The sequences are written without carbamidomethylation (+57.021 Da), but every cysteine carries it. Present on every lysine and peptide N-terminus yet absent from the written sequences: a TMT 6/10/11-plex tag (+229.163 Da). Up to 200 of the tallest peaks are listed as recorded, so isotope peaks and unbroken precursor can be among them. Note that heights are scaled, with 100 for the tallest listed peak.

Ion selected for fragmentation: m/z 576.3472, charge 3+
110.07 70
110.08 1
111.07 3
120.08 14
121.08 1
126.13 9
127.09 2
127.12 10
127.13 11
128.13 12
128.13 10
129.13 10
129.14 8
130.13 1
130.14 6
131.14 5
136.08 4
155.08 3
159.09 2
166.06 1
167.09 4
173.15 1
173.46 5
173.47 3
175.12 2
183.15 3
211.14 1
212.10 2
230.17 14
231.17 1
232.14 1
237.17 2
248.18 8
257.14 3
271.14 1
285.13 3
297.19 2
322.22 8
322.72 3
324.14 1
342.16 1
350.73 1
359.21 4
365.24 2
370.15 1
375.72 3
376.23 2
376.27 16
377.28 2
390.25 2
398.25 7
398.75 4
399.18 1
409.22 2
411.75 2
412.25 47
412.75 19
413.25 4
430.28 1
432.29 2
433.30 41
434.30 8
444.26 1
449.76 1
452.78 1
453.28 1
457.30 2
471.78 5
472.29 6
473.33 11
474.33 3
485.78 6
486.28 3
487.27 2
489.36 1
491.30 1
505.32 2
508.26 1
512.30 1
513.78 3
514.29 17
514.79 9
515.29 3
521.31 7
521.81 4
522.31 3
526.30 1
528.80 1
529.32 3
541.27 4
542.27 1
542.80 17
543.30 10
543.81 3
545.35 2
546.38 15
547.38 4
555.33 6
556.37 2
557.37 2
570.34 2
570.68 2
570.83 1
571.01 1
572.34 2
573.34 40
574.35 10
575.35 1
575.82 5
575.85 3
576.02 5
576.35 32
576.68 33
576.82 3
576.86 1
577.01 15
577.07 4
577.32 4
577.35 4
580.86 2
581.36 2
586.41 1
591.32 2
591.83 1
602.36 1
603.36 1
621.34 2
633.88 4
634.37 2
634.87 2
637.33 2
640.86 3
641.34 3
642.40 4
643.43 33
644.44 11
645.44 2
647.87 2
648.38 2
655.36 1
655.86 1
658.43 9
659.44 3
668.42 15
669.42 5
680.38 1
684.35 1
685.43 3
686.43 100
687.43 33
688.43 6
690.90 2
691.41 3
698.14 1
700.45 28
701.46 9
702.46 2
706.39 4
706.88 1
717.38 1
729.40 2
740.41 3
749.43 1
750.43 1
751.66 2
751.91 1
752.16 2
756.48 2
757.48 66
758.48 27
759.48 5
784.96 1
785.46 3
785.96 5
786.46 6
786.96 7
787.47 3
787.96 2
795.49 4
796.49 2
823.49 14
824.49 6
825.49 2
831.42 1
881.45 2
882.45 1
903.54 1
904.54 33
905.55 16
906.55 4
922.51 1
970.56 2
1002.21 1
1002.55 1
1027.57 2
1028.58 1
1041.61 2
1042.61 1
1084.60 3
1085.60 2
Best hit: ELTIHFGGPLGK 99%
Modifications: only the fixed ones; Elemental formula: C75[13C]8H133N17[15N]2O20; Precursor error: +0.8 ppm; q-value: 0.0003; Protein: Fatty acid synthase subunit beta (CTHT_0037750, G0S867); Precursor neutral mass: 1726.020 Da
Fragment matches:
ion	m/z
b4	686.43
H immonium	110.07
y6	757.48
b5^2+	412.25
y2	433.30
b3	573.34
y4	643.43
y7	904.54
p^3+ 13C	576.68
b4 13C	687.43
p^3+	576.35
y5	700.45
y6 13C	758.48
b5^2+ 13C	412.75
b8^2+	542.80
b7^2+	514.29
y1	376.27
y7 13C	905.55
p^3+ 13C2	577.01
b4-H2O	668.42
y3	546.38
whole tag	230.17
b5	823.49
F immonium	120.08
reporter	128.13
reporter	127.13
y4 13C	644.44
b3 13C	574.35
reporter	128.13
b8^2+ 13C	543.30
reporter	129.13
reporter	127.12
reporter	126.13
y5 13C	701.46
b7^2+ 13C	514.79
a4	658.43
y4^2+	322.22
reporter	129.14
y2 13C	434.30
y8^2+	521.31
b4 13C2	688.43
b3-H2O	555.33
b2	472.29
b6^2+	485.78
reporter	130.14
b5 13C	824.49
y6 13C2	759.48
b4-H2O 13C	669.42
reporter	131.14
p^3+ 13C3	577.35
y8^2+ 13C	521.81
a5	795.49
b1	359.21
y7 13C2	906.55
y3 13C	547.38
b5^2+ 13C2	413.25
y4^2+ 13C	322.72
H immonium 13C	111.07
HF internal	285.13
PL-CO internal	183.15
a4 13C	659.44
b8	1084.60
b8^2+ 13C2	543.81
y8^2+ 13C2	522.31
b7^2+ 13C2	515.29
b6^2+ 13C	486.28
GP internal	155.08
HF-CO internal	257.14
b10^2+ 13C	648.38
p-H2O^3+ 13C	570.68
a3	545.35
b9^2+	591.32
y1 13C	377.28
y8	1041.61
p-H2O^3+	570.34
b10^2+	647.87
GGP internal	212.10
a5 13C	796.49
GP-CO internal	127.09
b7	1027.57
y5 13C2	702.46
y4 13C2	645.44
b8 13C	1085.60
b6	970.56
b5 13C2	825.49
y7^2+	452.78
b3 13C2	575.35
PL internal	211.14
b9^2+ 13C	591.83
p-H2O^3+ 13C2	571.01
y5^2+	350.73
whole tag 13C	231.17
y7-NH3^2+	444.26
F immonium 13C	121.08
b7 13C	1028.58
y8 13C	1042.61
HFG internal	342.16
HFGG internal	399.18
y7^2+ 13C	453.28
reporter	130.13

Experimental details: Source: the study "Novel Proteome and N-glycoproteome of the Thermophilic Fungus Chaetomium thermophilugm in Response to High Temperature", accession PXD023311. Taxonomy: Thermochaetoides thermophila. Proteolytic enzyme: trypsin. The peptide ions were fragmented by HCD; the mass spectrometer was Q Exactive Plus.